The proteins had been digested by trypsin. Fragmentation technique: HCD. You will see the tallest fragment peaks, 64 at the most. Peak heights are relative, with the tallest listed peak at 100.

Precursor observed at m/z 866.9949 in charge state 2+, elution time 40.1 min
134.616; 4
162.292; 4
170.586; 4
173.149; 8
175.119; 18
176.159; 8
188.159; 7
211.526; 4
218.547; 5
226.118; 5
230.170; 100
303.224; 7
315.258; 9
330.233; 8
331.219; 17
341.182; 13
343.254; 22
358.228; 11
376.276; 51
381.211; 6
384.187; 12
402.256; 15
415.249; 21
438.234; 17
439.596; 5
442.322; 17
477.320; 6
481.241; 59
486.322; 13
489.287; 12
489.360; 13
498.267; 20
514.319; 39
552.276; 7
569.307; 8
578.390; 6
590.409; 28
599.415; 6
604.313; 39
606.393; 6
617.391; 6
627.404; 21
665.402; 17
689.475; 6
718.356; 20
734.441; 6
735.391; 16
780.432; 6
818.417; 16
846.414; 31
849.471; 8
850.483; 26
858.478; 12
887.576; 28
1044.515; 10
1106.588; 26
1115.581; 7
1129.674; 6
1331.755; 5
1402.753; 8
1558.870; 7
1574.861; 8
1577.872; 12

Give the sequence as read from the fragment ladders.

The precursor, m/z 866.9949 with charge state 2+, has neutral mass 1731.975 Da.

Start at 19.018 (water plus a proton) and follow the y series from the C-terminus:
y1 376.276: +357.258 = K(+229.16)
y2 489.360: +113.084 = L/I
y3 590.409: +101.049 = T
y4 689.475: +99.066 = V
y6 887.576: +198.101 = a mass that would fit P + T
y8 1129.674: +242.098 = a mass that would fit N + Q
From the last y ion up to MH+: 603.31 = residues left unassigned

Starting from a proton (1.007), the b series reads from the N-terminus:
b1 331.219: +330.212 = T with the terminal +229.16
b2 402.256: +71.037 = A
b3 489.287: +87.031 = S
b4 604.313: +115.026 = D
b5 718.356: +114.043 = N
b6 846.414: +128.058 = Q
b8 1044.515: +198.101 = a mass that would fit P + T

So far the sequence reads (tmt)-TASDNQ[198.101]VTLK(tmt), with masses in place of the unread parts. L = Leu or Ile.

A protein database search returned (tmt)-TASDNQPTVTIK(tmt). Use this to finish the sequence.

PT weighs 198.100, for the gap of 198.101.
Peptide mass: 1731.977 Da (calculated).

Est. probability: 99%
Annotated peaks: 230.170 (tag ion), 303.224 (a1), 331.219 (b1), 376.276 (y1), 402.256 (b2), 489.287 (b3), 489.360 (y2), 590.409 (y3), 604.313 (b4), 689.475 (y4), 718.356 (b5), 818.417 (a6), 846.414 (b6), 858.478 (precursor-NH3^2), 887.576 (y6), 1044.515 (b8), 1129.674 (y8)